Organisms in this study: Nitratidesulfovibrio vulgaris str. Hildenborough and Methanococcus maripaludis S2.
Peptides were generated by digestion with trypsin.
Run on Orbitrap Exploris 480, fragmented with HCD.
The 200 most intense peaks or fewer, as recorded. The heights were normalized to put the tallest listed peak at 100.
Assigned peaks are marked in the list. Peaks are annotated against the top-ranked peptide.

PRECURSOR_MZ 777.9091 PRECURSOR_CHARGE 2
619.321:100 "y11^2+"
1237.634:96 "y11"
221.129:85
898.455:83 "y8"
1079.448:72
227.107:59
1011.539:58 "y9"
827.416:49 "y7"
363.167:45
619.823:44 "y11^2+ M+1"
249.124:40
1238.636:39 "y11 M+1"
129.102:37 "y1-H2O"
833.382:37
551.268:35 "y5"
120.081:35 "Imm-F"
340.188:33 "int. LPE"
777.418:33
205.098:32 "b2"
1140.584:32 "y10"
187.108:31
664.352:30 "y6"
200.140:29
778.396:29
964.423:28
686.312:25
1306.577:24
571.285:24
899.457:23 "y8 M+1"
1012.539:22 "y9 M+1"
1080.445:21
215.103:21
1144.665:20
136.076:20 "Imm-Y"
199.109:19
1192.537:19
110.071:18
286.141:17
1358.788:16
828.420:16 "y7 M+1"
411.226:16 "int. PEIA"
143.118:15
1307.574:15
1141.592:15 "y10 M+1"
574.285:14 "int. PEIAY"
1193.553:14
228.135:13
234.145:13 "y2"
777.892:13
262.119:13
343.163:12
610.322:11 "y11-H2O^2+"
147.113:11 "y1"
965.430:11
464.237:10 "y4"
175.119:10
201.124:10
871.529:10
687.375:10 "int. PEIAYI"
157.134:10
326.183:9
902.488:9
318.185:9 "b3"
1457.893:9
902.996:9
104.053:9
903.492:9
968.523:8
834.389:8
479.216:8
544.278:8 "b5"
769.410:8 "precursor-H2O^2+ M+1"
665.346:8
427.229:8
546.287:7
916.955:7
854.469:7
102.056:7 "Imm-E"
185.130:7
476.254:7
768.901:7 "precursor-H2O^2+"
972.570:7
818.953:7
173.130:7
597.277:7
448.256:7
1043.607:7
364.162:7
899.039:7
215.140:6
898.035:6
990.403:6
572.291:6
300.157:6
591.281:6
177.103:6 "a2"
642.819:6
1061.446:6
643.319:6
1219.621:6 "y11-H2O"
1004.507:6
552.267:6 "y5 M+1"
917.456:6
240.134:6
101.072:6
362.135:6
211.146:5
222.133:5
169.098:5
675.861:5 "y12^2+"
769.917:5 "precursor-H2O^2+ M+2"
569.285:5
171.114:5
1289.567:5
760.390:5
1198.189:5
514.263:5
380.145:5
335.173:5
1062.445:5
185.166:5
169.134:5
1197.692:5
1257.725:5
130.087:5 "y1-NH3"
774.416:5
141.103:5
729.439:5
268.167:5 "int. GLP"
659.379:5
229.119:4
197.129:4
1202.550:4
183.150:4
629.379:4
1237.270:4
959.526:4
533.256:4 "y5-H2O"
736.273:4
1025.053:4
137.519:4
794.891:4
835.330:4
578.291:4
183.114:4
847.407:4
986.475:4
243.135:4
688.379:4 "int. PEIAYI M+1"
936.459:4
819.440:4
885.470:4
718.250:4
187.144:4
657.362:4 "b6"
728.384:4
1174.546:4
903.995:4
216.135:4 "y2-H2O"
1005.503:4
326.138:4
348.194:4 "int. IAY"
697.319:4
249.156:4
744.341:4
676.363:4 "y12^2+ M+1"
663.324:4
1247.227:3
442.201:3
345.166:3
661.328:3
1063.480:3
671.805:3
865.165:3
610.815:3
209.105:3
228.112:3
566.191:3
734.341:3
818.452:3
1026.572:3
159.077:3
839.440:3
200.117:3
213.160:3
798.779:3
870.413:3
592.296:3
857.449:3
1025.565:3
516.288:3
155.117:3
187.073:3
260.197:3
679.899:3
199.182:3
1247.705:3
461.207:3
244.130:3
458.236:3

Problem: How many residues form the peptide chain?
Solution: Residue count: 14.

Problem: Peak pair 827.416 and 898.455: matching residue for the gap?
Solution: A residue mass of 71.037, that of alanine (A), matches the observed gap of 71.039.

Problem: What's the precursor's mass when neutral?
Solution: (m/z − 1.00728) × 2 = 1553.804 Da.

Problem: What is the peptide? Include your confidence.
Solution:
- FGLPEIAYISTESK	almost certain, 99%
Probable co-eluting peptide: DVAIDTYVVTITATPSKVAELK (3+), giving b2 215.10, y2 260.20, b3 286.14, y8 871.53, y9 972.57, y10 1043.61, y11 1144.67, y13 1358.79